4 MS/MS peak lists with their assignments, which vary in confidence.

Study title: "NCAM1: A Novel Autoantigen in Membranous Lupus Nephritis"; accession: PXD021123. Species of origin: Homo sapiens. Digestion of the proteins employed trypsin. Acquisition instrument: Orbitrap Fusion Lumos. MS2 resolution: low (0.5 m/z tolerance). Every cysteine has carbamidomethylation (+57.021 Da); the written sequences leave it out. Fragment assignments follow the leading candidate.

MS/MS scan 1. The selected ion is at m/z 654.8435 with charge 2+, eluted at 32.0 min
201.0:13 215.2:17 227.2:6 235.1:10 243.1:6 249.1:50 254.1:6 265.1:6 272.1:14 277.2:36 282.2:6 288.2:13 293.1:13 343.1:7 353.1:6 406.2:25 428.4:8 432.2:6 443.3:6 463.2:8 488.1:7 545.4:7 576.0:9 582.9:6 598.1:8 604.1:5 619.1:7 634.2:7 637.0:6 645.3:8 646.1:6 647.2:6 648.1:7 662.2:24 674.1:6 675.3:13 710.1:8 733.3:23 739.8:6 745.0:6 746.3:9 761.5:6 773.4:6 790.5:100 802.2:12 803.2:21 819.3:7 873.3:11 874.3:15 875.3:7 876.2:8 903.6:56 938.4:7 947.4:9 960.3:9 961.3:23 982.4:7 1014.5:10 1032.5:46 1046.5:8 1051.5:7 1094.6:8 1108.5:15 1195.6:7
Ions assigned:
y6 662.2
y7 +A 733.3
y8 +G 790.5
y9 +I 903.6
y10 +E 1032.5
y11 +Y 1195.6
b2 +LY 277.2
b3 +E 406.2
b6 +IGA 647.2
y6-17 645.3
y8-17 773.4
y10-18 1014.5
b9-18 874.3
a2 249.1
b9-18 13C 875.3
What it could be: {"LYEIGAGTSE(me)VR": 0.50, "LYEIGAGTSEVR(me)": 0.35}
Source protein: Isovaleryl-CoA dehydrogenase, mitochondrial (IVD, P26440)

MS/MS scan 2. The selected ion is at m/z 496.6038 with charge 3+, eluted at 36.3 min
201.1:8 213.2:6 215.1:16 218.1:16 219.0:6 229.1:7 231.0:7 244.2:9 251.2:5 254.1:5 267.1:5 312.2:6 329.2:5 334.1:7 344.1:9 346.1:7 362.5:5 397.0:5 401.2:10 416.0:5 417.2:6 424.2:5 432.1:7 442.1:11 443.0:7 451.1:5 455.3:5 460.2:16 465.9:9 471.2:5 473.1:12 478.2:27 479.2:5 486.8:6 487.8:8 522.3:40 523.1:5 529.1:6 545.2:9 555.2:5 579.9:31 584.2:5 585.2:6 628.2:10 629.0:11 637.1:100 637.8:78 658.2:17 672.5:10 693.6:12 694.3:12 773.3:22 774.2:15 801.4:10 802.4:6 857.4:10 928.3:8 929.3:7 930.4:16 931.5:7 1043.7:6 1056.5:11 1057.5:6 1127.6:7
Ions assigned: nothing assigned
What it could be: no peptide assigned

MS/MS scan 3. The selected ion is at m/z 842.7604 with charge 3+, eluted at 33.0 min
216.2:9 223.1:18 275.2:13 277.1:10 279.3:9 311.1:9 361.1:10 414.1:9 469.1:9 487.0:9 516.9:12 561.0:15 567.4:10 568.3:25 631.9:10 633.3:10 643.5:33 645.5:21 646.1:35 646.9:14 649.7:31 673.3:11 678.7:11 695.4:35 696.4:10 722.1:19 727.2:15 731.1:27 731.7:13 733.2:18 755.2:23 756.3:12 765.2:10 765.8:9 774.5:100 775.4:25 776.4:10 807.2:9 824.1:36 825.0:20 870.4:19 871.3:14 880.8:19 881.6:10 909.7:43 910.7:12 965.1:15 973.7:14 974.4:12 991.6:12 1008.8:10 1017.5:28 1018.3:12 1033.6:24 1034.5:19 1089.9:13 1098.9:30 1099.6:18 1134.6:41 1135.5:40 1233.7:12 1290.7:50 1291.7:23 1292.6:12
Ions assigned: nothing assigned
What it could be: no peptide assigned

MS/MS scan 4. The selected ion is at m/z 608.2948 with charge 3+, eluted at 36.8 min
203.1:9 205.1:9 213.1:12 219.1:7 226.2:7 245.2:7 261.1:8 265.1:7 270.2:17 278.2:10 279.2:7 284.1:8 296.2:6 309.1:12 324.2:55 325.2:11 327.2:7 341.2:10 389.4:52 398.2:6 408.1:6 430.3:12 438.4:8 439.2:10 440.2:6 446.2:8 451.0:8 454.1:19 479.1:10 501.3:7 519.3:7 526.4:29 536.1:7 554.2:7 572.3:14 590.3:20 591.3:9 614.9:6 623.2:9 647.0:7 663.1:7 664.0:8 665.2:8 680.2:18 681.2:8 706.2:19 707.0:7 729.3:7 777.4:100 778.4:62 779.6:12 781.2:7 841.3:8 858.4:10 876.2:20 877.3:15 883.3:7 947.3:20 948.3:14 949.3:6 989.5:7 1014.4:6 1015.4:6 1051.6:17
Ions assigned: nothing assigned
What it could be: not identified